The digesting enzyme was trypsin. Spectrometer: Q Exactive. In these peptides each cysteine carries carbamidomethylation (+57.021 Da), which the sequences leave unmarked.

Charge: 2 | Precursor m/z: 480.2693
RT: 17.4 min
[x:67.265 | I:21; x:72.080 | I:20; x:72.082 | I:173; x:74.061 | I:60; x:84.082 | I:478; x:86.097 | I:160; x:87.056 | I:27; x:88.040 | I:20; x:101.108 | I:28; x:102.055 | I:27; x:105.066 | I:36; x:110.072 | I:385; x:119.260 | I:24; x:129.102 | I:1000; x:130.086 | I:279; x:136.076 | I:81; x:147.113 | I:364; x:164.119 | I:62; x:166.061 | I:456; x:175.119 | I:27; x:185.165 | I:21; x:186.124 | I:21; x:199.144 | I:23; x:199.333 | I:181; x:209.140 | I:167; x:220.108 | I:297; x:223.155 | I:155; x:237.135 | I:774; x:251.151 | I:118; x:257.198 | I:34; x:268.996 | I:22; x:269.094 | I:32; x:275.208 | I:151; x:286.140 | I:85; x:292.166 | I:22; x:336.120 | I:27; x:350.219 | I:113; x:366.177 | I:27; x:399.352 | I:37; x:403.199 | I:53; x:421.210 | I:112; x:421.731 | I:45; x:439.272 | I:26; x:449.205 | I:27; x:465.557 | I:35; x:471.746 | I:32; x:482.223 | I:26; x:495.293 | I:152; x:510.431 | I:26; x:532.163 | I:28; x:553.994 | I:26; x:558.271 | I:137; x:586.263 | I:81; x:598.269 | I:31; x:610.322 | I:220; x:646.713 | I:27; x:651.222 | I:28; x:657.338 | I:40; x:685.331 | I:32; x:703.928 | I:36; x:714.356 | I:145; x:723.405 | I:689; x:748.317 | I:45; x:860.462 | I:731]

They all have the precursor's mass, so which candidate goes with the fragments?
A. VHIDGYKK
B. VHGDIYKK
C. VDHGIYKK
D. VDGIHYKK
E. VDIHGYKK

VHIDGYKK, listed as A.

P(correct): 99%
Peaks accounted for: 147.113 -> y1 | 275.208 -> y2 | 495.293 -> y4 | 610.322 -> y5 | 723.405 -> y6 | 860.462 -> y7 | 237.135 -> b2 | 350.219 -> b3 | 685.331 -> b6 | 129.102 -> y1-H2O | 130.086 -> y1-NH3 | 257.198 -> y2-H2O | 421.731 -> y7-H2O++ | 209.140 -> a2 | 657.338 -> a6 | 223.155 -> internal HI-CO | 251.151 -> internal HI | 286.140 -> internal IDG | 292.166 -> internal YK | 336.120 -> internal DGY | 366.177 -> internal HID | 449.205 -> internal IDGY | 72.082 -> V immonium | 84.082 -> K-NH3 immonium | 86.097 -> L/I immonium | 88.040 -> D immonium | 101.108 -> K immonium | 110.072 -> H immonium | 136.076 -> Y immonium